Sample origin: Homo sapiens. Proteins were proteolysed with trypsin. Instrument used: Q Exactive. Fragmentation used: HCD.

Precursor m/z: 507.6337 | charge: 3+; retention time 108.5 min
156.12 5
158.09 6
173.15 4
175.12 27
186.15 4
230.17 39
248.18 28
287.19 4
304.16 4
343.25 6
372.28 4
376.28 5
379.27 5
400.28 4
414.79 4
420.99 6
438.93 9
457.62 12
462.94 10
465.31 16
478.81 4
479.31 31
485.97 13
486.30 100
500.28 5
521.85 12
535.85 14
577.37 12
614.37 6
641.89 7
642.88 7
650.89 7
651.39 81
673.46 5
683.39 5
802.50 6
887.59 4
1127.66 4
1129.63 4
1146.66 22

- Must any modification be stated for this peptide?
  Yes, it is modified: a TMT 6/10/11-plex tag on the N-terminus, a TMT 6/10/11-plex tag on K3 and oxidation on M7.

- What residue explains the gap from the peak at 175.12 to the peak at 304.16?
  The match is glutamate (E): gap 129.04, residue mass 129.04.

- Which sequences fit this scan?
  (+229.16)-GLK(+229.16)AELM(+15.99)ER (confidence 0.99)

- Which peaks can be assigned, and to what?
  175.12	y1
304.16	y2
287.19	b1
400.28	b2
379.27	b3^2
414.79	b4^2
479.31	b5^2
535.85	b6^2
158.09	y1-NH3
500.28	y4-CH4SO
372.28	a2
486.30	precursor-CH4SO^3
230.17	whole tag

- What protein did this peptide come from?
  Heterogeneous nuclear ribonucleoprotein U (HNRNPU, Q00839), residues 29 to 37.